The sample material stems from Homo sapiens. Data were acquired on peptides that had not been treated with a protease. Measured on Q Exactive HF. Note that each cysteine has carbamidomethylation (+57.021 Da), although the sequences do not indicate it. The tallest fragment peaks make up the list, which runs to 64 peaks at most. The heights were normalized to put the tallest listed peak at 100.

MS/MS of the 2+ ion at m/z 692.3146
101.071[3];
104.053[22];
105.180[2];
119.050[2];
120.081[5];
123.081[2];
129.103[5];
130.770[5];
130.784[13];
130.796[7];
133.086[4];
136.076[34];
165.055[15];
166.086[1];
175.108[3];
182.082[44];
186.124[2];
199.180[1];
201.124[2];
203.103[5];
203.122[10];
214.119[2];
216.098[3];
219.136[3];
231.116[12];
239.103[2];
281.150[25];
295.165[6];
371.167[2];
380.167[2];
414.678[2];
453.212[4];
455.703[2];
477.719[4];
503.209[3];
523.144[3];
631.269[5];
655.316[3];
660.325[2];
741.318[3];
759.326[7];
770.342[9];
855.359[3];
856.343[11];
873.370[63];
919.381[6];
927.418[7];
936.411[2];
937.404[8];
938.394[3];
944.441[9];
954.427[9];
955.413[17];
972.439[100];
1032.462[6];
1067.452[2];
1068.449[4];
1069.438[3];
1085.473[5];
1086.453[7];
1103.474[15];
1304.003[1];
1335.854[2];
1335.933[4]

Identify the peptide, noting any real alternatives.
TTDGQQQNVMVY
Reliability: 0.99

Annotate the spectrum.
y1+	182.082
y2+	281.150
b2+	203.103
b5+	503.209
b6+	631.269
b7+	759.326
b8+	873.370
b9+	972.439
b10+	1103.474
b7-H2O+	741.318
b8-H2O+	855.359
b8-NH3+	856.343
b9-H2O+	954.427
b9-NH3+	955.413
b10-H2O+	1085.473
b10-NH3+	1086.453
a2+	175.108
a9+	944.441
NV-CO internal	186.124
VM-CO internal	203.122
NV internal	214.119
VM internal	231.116
QQN internal	371.167
immonium Q	101.071
immonium M	104.053
immonium Y	136.076

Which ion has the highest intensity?
The ion observed at m/z 972.439 is b9+. It represents the first 9 residues (TTDGQQQNV), charge 1+.

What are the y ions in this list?
y1 and y2.

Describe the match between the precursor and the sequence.
From the calculated m/z, 692.3141, an error of +0.7 ppm follows.